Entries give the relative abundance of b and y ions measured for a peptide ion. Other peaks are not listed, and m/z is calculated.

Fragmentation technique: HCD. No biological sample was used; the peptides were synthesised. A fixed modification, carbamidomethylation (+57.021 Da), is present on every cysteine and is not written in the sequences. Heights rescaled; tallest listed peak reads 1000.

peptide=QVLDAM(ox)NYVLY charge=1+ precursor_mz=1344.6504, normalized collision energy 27
228.134 = 135 b2
295.165 = 54 y2
341.218 = 108 b3
456.245 = 135 b4
527.282 = 270 b5
674.318 = 432 b6
788.361 = 432 b7
818.375 = 54 y6
951.424 = 1000 b8
1050.492 = 1000 b9
1117.523 = 54 y9
1163.577 = 432 b10

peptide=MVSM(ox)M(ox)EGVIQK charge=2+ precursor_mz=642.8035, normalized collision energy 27
147.113 = 600 y1
275.171 = 950 y2
318.148 = 580 b3
388.255 = 900 y3
465.184 = 240 b4
484.233 = 230 y8++
487.324 = 90 y4
544.345 = 460 y5
612.219 = 100 b5
673.388 = 410 y6
741.262 = 130 b6
798.283 = 140 b7
820.423 = 710 y7
897.352 = 460 b8
967.459 = 1000 y8
1010.436 = 290 b9
1138.494 = 130 b10

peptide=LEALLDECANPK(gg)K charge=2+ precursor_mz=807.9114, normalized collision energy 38
147.113 = 70 y1
243.134 = 800 b2
314.171 = 670 b3
389.251 = 140 y2
427.255 = 70 b4
486.303 = 1000 y3
600.346 = 120 y4
671.383 = 60 y5
831.414 = 80 y6
960.457 = 60 y7
1075.484 = 140 y8
1188.568 = 90 y9
1301.652 = 10 y10
1372.689 = 20 y11

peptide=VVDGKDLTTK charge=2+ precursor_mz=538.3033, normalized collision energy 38
147.113 = 220 y1
199.144 = 270 b2
248.160 = 210 y2
314.171 = 60 b3
349.208 = 200 y3
353.211 = 20 y6++
364.203 = 20 b7++
381.721 = 230 y7++
439.235 = 290 y8++
462.292 = 240 y4
488.769 = 200 y9++
499.287 = 10 b5
577.319 = 310 y5
614.314 = 50 b6
705.414 = 70 y6
727.398 = 20 b7
762.436 = 420 y7
877.463 = 1000 y8
976.531 = 170 y9